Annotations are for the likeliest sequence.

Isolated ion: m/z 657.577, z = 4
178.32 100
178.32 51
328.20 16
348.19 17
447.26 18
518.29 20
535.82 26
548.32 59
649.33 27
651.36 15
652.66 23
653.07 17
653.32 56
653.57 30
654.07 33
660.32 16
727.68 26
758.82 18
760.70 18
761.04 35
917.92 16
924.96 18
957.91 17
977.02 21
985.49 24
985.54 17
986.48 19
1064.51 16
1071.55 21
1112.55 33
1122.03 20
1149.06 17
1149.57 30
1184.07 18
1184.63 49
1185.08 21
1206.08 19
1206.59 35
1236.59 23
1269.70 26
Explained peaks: y3 +NSK at 348.19; y4 +V at 447.26; y5 +A at 518.29; y6 +M at 649.33; y13²⁺ at 758.82; z17²⁺ at 957.91; b17³⁺ at 660.32; b19³⁺ +MA at 727.68; b20³⁺ +V at 760.70; c20²⁺ at 1149.06; c21²⁺ +N at 1206.08; prec-H2O⁴⁺ at 653.07; prec-NH3⁴⁺ at 653.32; prec-NH3⁴⁺+i at 653.57; b20³⁺+i at 761.04; c20²⁺+i at 1149.57; c21²⁺+i at 1206.59
Leading candidate: VLKKPMAEITEAEYDEMMAVNSK
Posterior probability: 0.90
Alternative assignments: none close
Formula: C113H187N27O38S3; Calculated mass: 2626.2692 Da; Matched intensity: 38%; Backbone bonds with an ion: 7 of 22; Residues whose order the peaks leave open: V1-M6, A7-T10, E11-M17, S22-K23

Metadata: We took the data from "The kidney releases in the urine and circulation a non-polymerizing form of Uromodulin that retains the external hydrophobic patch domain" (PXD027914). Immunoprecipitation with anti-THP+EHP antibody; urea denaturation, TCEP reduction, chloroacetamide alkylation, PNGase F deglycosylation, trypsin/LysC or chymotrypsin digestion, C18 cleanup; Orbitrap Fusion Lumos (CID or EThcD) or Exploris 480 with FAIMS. The sample: organism: Homo sapiens; method: Orbitrap Fusion Lumos, trypsin digest, EThcD. The protease used was trypsin. Fragmentation = EThcD.